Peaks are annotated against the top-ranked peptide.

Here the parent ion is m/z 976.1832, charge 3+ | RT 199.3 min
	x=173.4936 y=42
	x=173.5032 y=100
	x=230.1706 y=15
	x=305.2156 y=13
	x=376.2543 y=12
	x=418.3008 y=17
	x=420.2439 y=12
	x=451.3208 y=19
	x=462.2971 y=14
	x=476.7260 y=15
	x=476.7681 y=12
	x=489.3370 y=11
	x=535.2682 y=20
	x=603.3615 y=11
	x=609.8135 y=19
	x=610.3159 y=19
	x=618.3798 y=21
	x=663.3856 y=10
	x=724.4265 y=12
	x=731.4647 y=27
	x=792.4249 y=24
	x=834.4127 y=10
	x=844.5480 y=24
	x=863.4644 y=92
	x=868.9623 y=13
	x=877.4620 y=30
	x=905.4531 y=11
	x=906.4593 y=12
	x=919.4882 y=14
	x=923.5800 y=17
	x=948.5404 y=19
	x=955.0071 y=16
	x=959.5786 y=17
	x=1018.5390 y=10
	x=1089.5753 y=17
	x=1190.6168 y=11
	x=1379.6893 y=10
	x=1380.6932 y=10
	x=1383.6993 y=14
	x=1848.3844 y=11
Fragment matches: cleaved tag (305.22) | b1 (420.24) | b3++ (462.30) | y4 (535.27) | b6++ (603.36) | b8++ (724.43) | y7 (834.41) | b10++ (868.96) | y8 (905.45) | y8 iso1 (906.46) | b11++ (919.49) | b3 (923.58) | b12++ (955.01) | y9 (1018.54) | y10 (1089.58) | y11 (1190.62)
ID: (tmtpro)-DK(tmtpro)APGQLEC(cam)ETAIAALN(deam)SC(cam)LR (confidence 0.95)
Modified residues: a TMTpro tag on the N-terminus, a TMTpro tag on K2, carbamidomethylation on C9, deamidation on N17 and carbamidomethylation on C19; Calculated mass: 2925.5185 Da; Explained intensity: 27%; Cleavages seen: 10 of 20; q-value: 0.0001; Neutral mass: 2925.528 Da; Order taken from the database: K2-A3, P4-Q6, L7-E8, C9-E10, A15-N17, S18-R21

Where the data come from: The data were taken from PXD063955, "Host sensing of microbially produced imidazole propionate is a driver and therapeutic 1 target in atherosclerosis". The sample derives from Mus musculus. Proteolysis was carried out with trypsin. Acquisition details: instrument Orbitrap Fusion, fragmentation HCD.